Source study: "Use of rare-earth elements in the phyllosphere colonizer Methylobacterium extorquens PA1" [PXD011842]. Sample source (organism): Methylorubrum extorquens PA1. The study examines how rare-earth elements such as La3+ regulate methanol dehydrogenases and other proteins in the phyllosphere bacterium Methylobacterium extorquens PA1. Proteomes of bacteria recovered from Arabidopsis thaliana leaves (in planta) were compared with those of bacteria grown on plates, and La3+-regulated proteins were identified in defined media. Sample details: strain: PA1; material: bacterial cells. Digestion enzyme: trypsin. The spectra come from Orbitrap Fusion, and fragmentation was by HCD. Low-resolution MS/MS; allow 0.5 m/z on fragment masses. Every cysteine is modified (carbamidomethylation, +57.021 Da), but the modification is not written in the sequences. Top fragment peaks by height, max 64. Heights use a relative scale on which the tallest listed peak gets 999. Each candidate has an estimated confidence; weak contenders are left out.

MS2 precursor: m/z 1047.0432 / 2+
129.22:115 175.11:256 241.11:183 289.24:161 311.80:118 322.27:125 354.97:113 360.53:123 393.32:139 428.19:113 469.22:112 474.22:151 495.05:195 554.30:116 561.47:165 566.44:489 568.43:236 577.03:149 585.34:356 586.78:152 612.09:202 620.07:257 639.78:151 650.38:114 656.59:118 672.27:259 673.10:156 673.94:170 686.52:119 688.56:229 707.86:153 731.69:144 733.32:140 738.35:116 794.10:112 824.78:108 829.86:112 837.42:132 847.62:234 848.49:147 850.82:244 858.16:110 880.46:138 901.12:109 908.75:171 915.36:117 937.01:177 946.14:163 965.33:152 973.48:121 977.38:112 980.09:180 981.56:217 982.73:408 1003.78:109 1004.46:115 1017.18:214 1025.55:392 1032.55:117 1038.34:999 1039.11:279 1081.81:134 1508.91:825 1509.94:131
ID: VTRVEPSLQAAFVEYGGNR
How sure: probable, 90%
Modifications: none
Theoretical neutral mass: 2092.0702 Da
Error: +0.8 ppm
Intensity explained: 29%
Cleavages seen: 6 of 18
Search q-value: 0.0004
From protein: Ribonuclease E (rne, A0AAX3WBP7)
Residues: 48-66
Protein's organism: Methylorubrum extorquens
Order not fixed by the main ion series: V1-E5, P6-A10, F12-E14, Y15-G17
Identified fragments:
129.22 115 unassigned
175.11 256 y1
241.11 183 unassigned
289.24 161 y2
311.80 118 unassigned
322.27 125 unassigned
354.97 113 unassigned
360.53 123 unassigned
393.32 139 unassigned
428.19 113 unassigned
469.22 112 unassigned
474.22 151 unassigned
495.05 195 unassigned
554.30 116 unassigned
561.47 165 unassigned
566.44 489 y5
568.43 236 b5-NH3
577.03 149 b11^2+
585.34 356 b5
586.78 152 unassigned
612.09 202 unassigned
620.07 257 unassigned
639.78 151 unassigned
650.38 114 unassigned
656.59 118 unassigned
672.27 259 unassigned
673.10 156 unassigned
673.94 170 unassigned
686.52 119 unassigned
688.56 229 unassigned
707.86 153 unassigned
731.69 144 unassigned
733.32 140 unassigned
738.35 116 unassigned
794.10 112 unassigned
824.78 108 unassigned
829.86 112 unassigned
837.42 132 unassigned
847.62 234 unassigned
848.49 147 unassigned
850.82 244 unassigned
858.16 110 unassigned
880.46 138 unassigned
901.12 109 unassigned
908.75 171 unassigned
915.36 117 unassigned
937.01 177 unassigned
946.14 163 unassigned
965.33 152 unassigned
973.48 121 unassigned
977.38 112 unassigned
980.09 180 unassigned
981.56 217 unassigned
982.73 408 unassigned
1003.78 109 unassigned
1004.46 115 unassigned
1017.18 214 unassigned
1025.55 392 unassigned
1032.55 117 unassigned
1038.34 999 parent-H2O^2+
1039.11 279 unassigned
1081.81 134 b10
1508.91 825 y14
1509.94 131 unassigned